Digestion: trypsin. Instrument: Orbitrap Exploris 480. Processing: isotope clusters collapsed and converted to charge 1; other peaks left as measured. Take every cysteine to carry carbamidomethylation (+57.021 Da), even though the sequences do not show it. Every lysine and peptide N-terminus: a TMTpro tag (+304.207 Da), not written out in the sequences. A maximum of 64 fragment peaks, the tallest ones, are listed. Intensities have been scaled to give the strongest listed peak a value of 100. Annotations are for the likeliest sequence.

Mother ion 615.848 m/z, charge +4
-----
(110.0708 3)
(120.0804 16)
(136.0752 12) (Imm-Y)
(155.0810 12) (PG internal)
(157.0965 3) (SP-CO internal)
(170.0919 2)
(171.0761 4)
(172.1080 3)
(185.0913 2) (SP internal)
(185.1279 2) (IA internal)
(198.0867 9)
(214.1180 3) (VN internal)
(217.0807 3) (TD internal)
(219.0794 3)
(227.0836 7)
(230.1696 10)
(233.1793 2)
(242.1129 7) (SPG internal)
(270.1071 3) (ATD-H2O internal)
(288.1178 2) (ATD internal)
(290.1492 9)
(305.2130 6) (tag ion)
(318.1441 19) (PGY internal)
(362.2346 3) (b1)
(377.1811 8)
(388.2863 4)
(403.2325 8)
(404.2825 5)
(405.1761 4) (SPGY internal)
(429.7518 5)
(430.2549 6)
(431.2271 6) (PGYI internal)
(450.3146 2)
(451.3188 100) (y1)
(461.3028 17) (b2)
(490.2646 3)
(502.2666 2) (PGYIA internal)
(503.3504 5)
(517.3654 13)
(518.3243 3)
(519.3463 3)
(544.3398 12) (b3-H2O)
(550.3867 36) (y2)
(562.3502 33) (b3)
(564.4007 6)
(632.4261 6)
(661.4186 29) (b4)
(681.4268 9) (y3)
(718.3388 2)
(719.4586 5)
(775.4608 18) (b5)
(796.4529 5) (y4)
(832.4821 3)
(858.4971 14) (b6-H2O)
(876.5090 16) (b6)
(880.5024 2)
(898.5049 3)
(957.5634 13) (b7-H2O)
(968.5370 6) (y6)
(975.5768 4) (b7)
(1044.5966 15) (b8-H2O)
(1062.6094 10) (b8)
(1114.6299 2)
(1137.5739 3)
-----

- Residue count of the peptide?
  It has 18 residues.

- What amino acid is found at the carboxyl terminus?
  K (lysine).

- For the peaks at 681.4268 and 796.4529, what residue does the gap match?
  Observed difference: 115.0261. Matching residue: aspartate (D). Residue mass: 115.0269.

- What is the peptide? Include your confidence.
  - GVTVNTVSPGYIATDMVK	99%

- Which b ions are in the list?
  b1, b2, b3, b4, b5, b6, b7 and b8.

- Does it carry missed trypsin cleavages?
  None.